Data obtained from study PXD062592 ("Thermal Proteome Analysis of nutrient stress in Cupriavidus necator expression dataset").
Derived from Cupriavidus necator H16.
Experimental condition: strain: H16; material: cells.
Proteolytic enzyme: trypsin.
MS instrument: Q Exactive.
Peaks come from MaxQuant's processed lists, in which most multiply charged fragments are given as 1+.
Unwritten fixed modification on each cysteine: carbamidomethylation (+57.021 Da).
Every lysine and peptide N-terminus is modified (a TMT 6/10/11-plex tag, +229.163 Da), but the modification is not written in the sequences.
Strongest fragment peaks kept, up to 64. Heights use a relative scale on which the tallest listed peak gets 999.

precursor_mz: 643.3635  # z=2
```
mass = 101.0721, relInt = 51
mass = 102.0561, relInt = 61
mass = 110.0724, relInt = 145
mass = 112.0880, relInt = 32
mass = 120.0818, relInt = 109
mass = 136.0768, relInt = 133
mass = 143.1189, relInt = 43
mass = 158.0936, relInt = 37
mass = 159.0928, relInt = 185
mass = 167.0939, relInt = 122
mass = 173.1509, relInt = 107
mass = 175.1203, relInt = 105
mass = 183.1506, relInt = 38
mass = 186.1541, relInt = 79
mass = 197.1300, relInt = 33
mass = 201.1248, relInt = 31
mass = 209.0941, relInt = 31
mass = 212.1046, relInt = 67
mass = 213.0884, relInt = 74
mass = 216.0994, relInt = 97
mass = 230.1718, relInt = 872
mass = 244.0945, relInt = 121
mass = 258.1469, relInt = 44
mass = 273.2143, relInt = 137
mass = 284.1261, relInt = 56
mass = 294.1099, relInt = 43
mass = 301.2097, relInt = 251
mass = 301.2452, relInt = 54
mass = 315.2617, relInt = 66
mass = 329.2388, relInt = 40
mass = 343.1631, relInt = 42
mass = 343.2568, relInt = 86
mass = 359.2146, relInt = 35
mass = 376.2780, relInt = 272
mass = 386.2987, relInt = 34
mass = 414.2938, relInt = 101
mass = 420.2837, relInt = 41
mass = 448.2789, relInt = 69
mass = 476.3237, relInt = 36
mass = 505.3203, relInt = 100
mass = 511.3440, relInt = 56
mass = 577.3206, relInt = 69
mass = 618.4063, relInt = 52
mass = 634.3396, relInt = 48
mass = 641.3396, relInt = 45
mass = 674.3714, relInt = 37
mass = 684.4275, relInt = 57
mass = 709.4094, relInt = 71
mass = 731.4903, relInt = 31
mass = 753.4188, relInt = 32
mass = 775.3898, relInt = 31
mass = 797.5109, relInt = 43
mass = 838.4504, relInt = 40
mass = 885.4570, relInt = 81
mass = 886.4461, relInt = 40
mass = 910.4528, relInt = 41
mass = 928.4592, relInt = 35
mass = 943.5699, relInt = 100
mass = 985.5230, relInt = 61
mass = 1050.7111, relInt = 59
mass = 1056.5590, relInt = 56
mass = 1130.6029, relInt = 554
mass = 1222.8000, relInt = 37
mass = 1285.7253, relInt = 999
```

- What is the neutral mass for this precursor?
  1284.712 Da, i.e. (m/z − 1.00728) × 2.

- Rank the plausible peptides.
  AFEGFEK, 99%

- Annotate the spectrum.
  y1 at 376.2780, y2 at 505.3203, y4 at 709.4094, y5 at 838.4504, y6 at 985.5230, b1 at 301.2097, b2 at 448.2789, b3 at 577.3206, b4 at 634.3396, b6 at 910.4528, a1 at 273.2143, a2 at 420.2837, parent at 1285.7253, Imm-E at 102.0561, Imm-F at 120.0818, whole tag at 230.1718

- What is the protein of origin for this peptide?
  Phasin (PHA-granule associated protein) (phaP4, Q0JZM1), residues 27 to 33.

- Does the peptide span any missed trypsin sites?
  None were missed.

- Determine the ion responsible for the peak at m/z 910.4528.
  Peak at m/z 910.4528, assigned b6: the first 6 residues (AFEGFE), charge 1+.